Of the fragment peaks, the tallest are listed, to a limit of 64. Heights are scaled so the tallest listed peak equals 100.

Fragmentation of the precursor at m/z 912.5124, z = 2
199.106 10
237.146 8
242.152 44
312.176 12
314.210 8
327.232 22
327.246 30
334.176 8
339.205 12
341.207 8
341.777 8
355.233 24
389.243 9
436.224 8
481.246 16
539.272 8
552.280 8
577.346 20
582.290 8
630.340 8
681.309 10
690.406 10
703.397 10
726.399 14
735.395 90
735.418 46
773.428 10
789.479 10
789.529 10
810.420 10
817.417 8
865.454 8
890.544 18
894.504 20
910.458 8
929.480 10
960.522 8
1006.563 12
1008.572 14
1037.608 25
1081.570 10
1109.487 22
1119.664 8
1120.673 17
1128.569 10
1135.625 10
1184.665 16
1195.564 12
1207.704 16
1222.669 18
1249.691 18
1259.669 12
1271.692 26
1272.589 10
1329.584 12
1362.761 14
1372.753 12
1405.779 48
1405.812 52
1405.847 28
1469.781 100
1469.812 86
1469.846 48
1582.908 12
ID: AIGIPTSM[Oxidation]FTVIFALAR
Confidence: 99%
Modifications: oxidation on M8
Chemical formula: C85H138N20O22S
Calculated monoisotopic mass: 1823.0015 Da
Backbone bonds with an ion: 8 of 16
Observed mass: 1823.010 Da
Residues the ladder does not order: A1-G3, T10-I12, F13-R17
Ion assignments:
y5+: 577.346
y8+: 890.544
y9+: 1037.608
y10+: 1184.665
y11+: 1271.692
y12+: 1372.753
y13+: 1469.781
y13++: 735.395
b3+: 242.152
b4+: 355.233
y13-CH4SO+: 1405.779
y13-CH4SO++: 703.397
y13-H2O++: 726.399
int(TVI): 314.210

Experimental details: The peptides result from digestion with trypsin. MS/MS acquired on Q Exactive HF.